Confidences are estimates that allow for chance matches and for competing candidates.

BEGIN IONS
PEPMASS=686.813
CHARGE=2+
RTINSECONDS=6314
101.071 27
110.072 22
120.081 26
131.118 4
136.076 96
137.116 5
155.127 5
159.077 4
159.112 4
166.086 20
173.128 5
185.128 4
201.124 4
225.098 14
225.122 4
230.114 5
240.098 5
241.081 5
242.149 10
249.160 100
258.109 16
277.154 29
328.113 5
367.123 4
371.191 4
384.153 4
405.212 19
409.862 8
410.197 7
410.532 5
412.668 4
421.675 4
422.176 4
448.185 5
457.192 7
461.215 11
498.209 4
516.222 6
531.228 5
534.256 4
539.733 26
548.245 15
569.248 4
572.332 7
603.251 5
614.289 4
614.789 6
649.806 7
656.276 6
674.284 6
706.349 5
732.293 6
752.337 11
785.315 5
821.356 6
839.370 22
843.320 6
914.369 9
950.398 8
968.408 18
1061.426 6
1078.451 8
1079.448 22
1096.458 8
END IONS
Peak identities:
166.086 → y1
461.215 → y4
548.245 → y5
752.337 → y7
839.370 → y8
968.408 → y9
1096.458 → y10
277.154 → b2
405.212 → b3
534.256 → b4
821.356 → y8-H2O
950.398 → y9-H2O
1078.451 → y10-H2O
1079.448 → y10-NH3
539.733 → y10-H2O++
249.160 → a2
159.077 → int(SA)
225.098 → int(SH)
230.114 → int(QE-CO)
240.098 → int(QE-H2O)
242.149 → int(LQ)
258.109 → int(QE)
371.191 → int(LQE)
101.071 → imm(Q)
110.072 → imm(H)
120.081 → imm(F)
136.076 → imm(Y)
Candidates, best first: {"YLQESGFSHSAF": "very high, 99%"}
Molecular formula: C63H85N15O20
Calculated mass: 1371.6095 Da
Explained intensity: 74%
Backbone bonds with an ion: 7 of 11
Measured neutral mass: 1371.611 Da
Stretches of unproven order: Y1-L2, G6-F7, H9-A11

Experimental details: Biological source: Homo sapiens. Sample details: material: formalin-fixed paraffin-embedded tumor tissue; clinical group: diffuse large B-cell lymphoma; mixed: patient tumor and super-SILAC cell line standard; extract: tryptic peptides, strong anion exchange fractionation. Frag. method: HCD.